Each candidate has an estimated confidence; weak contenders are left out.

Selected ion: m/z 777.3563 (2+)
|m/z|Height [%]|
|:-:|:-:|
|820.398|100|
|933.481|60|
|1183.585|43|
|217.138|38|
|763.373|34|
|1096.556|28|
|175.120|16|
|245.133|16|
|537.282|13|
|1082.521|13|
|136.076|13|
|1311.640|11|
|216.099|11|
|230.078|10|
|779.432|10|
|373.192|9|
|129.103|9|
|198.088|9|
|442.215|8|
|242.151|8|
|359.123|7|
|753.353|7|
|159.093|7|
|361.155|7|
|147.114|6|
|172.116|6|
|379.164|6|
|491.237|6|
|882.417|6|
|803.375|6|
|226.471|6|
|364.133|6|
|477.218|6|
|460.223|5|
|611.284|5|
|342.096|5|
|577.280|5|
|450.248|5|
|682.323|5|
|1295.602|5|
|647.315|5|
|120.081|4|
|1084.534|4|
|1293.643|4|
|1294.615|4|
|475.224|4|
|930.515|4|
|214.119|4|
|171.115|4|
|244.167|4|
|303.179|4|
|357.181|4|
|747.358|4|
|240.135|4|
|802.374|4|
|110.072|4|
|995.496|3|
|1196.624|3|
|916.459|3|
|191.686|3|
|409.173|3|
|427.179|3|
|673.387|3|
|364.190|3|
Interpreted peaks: y1 = 175.120 | y5 = 611.284 | y6 = 682.323 | y7 = 753.353 | y8 = 882.417 | y9 = 995.496 | y10 = 1082.521 | b2 = 230.078 | b3 = 359.123 | b3-17 = 342.096 | imm Y = 136.076
Peptide call: DNELSLEAAGDYTR
Certainty: 90%
Mods: none
Monoisotopic mass: 1552.7005 Da
Mass error: -1.6 ppm
Bond coverage: 9 of 13
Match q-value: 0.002
Source protein: Nucleoside phosphorylase domain-containing protein (LOC123069359, A0A3B6FKL0)
Organism: Triticum aestivum
Precursor neutral mass: 1552.698 Da
Order not shown by the fragments: D1-N2, G10-T13

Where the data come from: Protein digestion was performed with trypsin. Fragmentation = HCD.